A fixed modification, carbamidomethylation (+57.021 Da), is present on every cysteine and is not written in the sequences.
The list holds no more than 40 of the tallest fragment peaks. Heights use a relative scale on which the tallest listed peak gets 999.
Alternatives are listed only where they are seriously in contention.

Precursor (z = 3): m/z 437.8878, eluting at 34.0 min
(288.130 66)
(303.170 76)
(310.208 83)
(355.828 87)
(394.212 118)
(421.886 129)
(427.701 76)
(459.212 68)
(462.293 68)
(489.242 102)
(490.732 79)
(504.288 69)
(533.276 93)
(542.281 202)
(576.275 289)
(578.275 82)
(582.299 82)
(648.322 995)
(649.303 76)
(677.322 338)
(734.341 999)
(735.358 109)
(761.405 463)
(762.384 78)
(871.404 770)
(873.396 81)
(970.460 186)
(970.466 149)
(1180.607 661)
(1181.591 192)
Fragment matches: 489.242: y(4) | 533.276: y(10)-H2O²⁺ | 542.281: y(10)²⁺ | 576.275: y(5) | 582.299: y(11)-NH3²⁺ | 677.322: y(6) | 734.341: y(7) | 871.404: y(8) | 970.466: y(9) | 1180.607: y(11)
Proposed sequence: MPLVHGTSNEAR
Estimated probability: 0.99
Theoretical neutral mass: 1310.6401 Da | Mass error: +1.1 ppm | Bond coverage: 8 of 11 | Order taken from the database: N9-R12

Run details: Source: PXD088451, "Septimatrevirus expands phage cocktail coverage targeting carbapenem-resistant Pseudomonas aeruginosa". Proteins were proteolysed with trypsin. Instrument = timsTOF HT.